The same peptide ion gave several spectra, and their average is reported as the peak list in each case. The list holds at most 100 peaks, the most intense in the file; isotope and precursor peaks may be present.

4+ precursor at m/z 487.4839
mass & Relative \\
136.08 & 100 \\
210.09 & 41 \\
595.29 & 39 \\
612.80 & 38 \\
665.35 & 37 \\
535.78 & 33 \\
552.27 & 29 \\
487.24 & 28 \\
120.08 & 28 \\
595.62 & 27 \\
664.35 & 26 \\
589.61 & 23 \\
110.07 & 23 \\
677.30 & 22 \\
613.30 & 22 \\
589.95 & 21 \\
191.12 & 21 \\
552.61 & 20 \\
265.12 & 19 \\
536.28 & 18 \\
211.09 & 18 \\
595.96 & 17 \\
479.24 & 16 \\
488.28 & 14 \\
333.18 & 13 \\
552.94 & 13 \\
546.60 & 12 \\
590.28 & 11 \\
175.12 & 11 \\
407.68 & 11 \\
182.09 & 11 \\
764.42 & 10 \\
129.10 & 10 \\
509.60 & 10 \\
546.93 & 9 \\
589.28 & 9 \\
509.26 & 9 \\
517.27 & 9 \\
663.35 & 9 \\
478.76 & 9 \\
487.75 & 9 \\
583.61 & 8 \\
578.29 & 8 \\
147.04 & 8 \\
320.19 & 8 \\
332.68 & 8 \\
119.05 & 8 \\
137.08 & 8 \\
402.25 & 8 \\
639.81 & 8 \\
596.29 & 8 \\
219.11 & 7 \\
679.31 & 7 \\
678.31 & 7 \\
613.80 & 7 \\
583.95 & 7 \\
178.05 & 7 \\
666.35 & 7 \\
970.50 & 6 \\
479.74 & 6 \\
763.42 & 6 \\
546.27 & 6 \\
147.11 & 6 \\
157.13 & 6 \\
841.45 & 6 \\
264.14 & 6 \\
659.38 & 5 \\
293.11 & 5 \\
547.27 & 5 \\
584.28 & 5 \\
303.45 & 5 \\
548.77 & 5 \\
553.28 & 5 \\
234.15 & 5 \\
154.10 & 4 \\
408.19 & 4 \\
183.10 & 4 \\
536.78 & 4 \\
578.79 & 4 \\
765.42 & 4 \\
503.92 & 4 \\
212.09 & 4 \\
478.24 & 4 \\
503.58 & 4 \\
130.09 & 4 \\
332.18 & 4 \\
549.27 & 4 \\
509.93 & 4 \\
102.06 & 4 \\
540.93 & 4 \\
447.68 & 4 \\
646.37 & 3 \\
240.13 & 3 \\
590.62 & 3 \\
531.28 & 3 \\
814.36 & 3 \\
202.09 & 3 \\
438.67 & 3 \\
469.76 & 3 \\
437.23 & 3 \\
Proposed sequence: YEELRVTAGNHC[Carbamidomethyl]DNLR, probability 0.99
Modifications: carbamidomethylation on C12
Theoretical neutral mass: 1945.9065 Da
Bonds covered: 8 of 15
Residues the ladder does not order: L4-N10, N14-L15
Assignments: y1 +R 175.12 | y3 +NL 402.25 | y4 +D 517.27 | y5 +C[Carbamidomethyl] 677.30 | y6 +H 814.36 | y6++ 407.68 | y13+++ 509.26 | y14+++ +E 552.27 | y15+++ +E 595.29 | b2 +YE 293.11 | a2 265.12 | imm. E 102.06 | imm. H 110.07 | imm. Y 136.08 | imm. Y iso1 137.08 | y6++ iso1 408.19 | y13+++ iso1 509.60 | y13+++ iso2 509.93 | y14+++ iso1 552.61 | y14+++ iso2 552.94 | y14+++ iso3 553.28 | y15+++ iso1 595.62 | y15+++ iso2 595.96 | y15+++ iso3 596.29 | y5 iso1 678.31

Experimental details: This one is from Escherichia coli. The spectra were recorded with HCD fragmentation.